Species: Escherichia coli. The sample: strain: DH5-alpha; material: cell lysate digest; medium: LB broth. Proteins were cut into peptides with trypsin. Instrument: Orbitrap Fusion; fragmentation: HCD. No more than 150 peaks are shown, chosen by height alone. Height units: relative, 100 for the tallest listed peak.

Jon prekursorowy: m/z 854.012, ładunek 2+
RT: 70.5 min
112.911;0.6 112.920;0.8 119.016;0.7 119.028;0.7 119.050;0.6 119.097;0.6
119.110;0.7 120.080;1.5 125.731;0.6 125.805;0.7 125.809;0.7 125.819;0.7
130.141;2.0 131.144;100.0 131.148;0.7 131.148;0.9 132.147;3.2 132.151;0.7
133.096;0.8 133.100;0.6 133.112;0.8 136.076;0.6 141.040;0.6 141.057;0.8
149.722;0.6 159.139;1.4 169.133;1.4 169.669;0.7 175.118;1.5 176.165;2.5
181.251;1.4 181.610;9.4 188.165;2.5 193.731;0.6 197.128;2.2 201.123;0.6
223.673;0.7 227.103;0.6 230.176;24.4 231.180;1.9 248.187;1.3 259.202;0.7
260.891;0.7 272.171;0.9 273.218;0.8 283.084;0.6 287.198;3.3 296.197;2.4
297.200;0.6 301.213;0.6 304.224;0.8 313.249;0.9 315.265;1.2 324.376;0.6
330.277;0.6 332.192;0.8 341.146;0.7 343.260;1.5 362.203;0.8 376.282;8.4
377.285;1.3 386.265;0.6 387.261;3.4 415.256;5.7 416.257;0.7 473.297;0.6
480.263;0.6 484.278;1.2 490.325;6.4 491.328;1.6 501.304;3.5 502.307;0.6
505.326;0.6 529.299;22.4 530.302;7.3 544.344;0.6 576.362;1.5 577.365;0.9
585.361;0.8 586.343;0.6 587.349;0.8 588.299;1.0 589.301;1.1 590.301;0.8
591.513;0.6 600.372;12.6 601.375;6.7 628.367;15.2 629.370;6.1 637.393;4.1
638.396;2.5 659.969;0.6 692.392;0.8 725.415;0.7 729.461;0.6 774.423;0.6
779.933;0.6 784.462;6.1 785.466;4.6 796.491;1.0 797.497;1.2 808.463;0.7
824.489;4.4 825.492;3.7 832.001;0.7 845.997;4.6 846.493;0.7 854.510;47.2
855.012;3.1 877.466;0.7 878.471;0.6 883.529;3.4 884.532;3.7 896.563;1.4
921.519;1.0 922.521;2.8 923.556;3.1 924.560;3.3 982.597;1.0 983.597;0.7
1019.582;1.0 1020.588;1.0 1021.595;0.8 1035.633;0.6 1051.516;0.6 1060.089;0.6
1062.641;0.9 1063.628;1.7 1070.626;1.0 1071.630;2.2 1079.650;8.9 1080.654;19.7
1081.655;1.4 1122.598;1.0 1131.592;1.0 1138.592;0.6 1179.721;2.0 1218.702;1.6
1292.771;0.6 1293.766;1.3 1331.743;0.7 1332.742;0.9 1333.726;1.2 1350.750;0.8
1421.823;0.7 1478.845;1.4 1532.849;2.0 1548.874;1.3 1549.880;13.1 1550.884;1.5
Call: (+229.16)-GQNVPVVFFNK(+229.16) [high, 99%]
Share of listed intensity explained: 55%; Bonds covered: 10 of 10; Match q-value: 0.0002; Source protein: D-galactose/methyl-galactoside binding periplasmic protein MglB (mglB, P0AEE5); Residues the ladder does not order: none
Fragment annotation: y1 (376.282), y2 (490.325), y3 (637.393), y4 (784.462), y5 (883.529), y6 (982.597), y7 (1079.650), y9 (1292.771), b1 (287.198), b2 (415.256), b3 (529.299), b4 (628.367), b5 (725.415), b6 (824.489), b7 (923.556), b8 (1070.626), b10 (1331.743), y2-NH3 (473.297), y7-NH3 (1062.641), a1 (259.202), a2 (387.261), a3 (501.304), a4 (600.372), a6 (796.491), Imm-F (120.080), tag reporter (130.141), tag reporter (131.144), tag reporter (131.148), tag reporter (131.148), tag reporter 13C (132.147), y1 13C (377.285), b2 13C (416.257), y2 13C (491.328), a3 13C (502.307), b3 13C (530.302), a4 13C (601.375), b4 13C (629.370), y3 13C (638.396), y4 13C (785.466), b6 13C (825.492), y5 13C (884.532), b7 13C (924.560), y6 13C (983.597), b10 13C (1332.742)